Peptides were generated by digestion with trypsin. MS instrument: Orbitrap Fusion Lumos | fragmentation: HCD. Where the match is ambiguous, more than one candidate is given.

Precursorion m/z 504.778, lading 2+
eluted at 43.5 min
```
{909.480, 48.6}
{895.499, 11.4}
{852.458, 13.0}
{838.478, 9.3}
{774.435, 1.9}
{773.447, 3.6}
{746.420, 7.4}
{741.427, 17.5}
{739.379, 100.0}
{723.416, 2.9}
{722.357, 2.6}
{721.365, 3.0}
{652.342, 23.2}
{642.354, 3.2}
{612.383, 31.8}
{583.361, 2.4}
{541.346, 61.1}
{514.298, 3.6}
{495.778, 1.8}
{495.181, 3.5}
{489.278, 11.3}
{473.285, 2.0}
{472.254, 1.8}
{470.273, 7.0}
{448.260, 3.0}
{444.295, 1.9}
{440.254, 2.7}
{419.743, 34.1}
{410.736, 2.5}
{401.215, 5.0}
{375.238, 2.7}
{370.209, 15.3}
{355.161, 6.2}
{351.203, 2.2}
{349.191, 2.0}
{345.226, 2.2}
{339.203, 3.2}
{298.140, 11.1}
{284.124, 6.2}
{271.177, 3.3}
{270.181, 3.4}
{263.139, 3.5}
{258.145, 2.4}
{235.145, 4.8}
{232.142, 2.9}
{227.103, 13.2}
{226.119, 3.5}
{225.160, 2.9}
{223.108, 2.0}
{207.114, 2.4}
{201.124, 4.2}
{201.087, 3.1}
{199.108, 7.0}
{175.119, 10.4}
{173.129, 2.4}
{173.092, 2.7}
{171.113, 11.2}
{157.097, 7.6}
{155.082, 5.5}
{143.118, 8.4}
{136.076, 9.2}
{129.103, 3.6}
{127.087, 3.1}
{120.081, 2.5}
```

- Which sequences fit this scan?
  VGISYNSLR - almost certain

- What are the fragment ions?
  - 129.10: a2
- 136.08: Y immonium
- 143.12: int GI-CO
- 157.10: b2
- 171.11: int GI
- 173.13: int IS-CO
- 175.12: y1
- 201.12: int IS
- 258.15: int GIS
- 270.18: b3
- 271.18: y2-NH3
- 339.20: b4-H2O
- 375.24: y3
- 472.25: y4-NH3
- 489.28: y4
- 495.78: parent-H2O 2+
- 652.34: y5
- 739.38: y6
- 852.46: y7
- 909.48: y8